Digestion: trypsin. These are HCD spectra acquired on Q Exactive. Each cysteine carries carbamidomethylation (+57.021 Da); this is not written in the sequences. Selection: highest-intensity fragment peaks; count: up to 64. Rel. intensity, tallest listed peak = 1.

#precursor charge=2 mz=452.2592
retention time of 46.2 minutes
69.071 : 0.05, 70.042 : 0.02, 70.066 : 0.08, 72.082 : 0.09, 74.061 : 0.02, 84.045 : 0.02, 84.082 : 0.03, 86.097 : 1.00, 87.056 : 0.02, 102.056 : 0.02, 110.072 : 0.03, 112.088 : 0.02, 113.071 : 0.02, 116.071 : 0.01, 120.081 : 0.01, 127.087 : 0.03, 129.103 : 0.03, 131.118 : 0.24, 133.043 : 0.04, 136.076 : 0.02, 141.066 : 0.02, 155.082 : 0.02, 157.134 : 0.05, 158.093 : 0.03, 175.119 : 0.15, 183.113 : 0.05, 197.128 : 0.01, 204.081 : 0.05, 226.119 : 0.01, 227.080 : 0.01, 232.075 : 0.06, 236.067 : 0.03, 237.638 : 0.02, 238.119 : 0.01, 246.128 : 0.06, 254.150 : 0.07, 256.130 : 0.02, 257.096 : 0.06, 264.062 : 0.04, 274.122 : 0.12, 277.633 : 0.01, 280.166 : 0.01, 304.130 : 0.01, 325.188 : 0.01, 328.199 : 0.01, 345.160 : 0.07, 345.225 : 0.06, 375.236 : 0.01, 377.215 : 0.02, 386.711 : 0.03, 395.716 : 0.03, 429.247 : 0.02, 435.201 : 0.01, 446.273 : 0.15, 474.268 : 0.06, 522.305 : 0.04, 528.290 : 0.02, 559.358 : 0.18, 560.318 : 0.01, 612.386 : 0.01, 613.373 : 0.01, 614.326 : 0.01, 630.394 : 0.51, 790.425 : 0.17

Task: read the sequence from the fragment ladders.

A precursor at m/z 452.2592 with charge 2+ means a neutral mass of 902.504 Da.

The y ions, taken from the C-terminus, build up from water plus a proton (19.018):
y1 175.119: +156.101 = R
y3 345.225: +170.106 = tentatively A + V, or G + L/I, order unknown
y4 446.273: +101.048 = T
y5 559.358: +113.085 = L/I
y6 630.394: +71.036 = A
y7 790.425: +160.031 = C(+57.02)
From the final y ion to the whole peptide (MH+): 113.09 = L/I

Starting from a proton (1.007), the b series reads from the N-terminus:
b2 274.122: +273.115 = tentatively C(+57.02) + L/I, or S + W, order unknown
b3 345.160: +71.038 = A

Sequence with mass gaps: LCALT<170.106>R. Any L could be I.

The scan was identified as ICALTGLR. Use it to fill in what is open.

170.106 Da is GL, whose residues add up to 170.106.
Total: 902.501 Da calculated, 902.504 Da from the precursor.

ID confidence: 99%
Interpreted peaks:
175.119,y1
345.225,y3
446.273,y4
559.358,y5
630.394,y6
790.425,y7
395.716,y7^2
274.122,b2
345.160,b3
158.093,y1-NH3
328.199,y3-NH3
429.247,y4-NH3
612.386,y6-H2O
613.373,y6-NH3
386.711,y7-H2O^2
246.128,a2
204.081,internal CA-CO
232.075,internal CA
74.061,immonium T
86.097,immonium L/I
112.088,immonium R-NH3
133.043,immonium C(cam)